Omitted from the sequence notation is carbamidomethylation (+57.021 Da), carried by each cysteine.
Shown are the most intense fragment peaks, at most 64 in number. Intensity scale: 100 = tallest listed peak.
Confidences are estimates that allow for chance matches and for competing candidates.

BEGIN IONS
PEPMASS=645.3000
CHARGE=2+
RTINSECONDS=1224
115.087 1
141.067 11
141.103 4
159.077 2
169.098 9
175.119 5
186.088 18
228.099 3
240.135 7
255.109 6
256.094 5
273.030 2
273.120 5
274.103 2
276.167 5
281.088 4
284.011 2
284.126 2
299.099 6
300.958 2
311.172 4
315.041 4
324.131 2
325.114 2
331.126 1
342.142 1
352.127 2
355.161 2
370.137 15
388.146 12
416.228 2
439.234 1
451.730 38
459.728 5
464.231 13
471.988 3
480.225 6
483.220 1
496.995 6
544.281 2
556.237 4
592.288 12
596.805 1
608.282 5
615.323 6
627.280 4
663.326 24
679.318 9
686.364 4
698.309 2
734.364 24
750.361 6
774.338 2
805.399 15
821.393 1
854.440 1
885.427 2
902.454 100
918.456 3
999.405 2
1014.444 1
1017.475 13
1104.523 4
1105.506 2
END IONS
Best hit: GGASDPAAAQGMTR
Probability: 99%
PTMs: none
Error: +1.9 ppm
Matched intensity: 80%
Species: Homo sapiens
Measured neutral mass: 1288.585 Da
Peak assignments:
ion	m/z
y9	902.454
y9 2+	451.730
y6	663.326
y7	734.364
b3	186.088
b5-H2O	370.137
y8	805.399
y4	464.231
y10	1017.475
y5	592.288
b5	388.146
int. AS-H2O	141.067
int. PA	169.098
int. PAA	240.135
b4-H2O	255.109
b4	273.120
int. ASD-H2O	256.094
y1	175.119
y2	276.167
y13-NH3 2+	608.282
int. PA-CO	141.103
b7	556.237
b8	627.280
int. PAAA	311.172
y11	1104.523
int. ASD	274.103
int. DPA	284.126
y9-NH3	885.427
b9	698.309
int. AS	159.077
int. DPAA	355.161
int. GASD	331.126
int. PAAAQ	439.234

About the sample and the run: organism=Homo sapiens. Fragmented using HCD.